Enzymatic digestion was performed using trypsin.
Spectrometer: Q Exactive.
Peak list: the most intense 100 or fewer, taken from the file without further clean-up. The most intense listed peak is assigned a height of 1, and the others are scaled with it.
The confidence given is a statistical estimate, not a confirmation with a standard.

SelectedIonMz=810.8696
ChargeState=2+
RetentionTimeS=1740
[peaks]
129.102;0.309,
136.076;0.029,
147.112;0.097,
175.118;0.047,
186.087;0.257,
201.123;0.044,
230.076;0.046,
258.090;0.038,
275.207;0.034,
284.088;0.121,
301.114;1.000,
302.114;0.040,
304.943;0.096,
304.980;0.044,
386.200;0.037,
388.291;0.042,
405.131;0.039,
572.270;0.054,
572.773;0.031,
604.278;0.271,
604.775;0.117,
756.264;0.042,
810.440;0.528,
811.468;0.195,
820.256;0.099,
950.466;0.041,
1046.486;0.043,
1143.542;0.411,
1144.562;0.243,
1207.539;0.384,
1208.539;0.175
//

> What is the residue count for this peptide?
14 residues.

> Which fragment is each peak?
* 301.114 = b3
* 1143.542 = y10-CH4SO
* 1207.539 = y10
* 129.102 = y1-H2O
* 604.278 = y10++
* 186.087 = b2
* 1208.539 = y10 iso1
* 284.088 = b3-NH3
* 604.775 = y10++ iso1
* 147.112 = y1
* 230.076 = ND internal
* 1046.486 = y9-CH4SO
* 388.291 = y3
* 950.466 = y8
* 302.114 = b3 iso1
* 258.090 = PC[Carbamidomethyl] internal
* 275.207 = y2

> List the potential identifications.
ANDLPC[Carbamidomethyl]M[Oxidation]NADDLKK, 0.99

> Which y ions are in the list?
y1, y2, y3, y8 and y10.

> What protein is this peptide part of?
Ribosomal protein (DPMN_054621, A0A9D4CQ79), residues 74 to 87.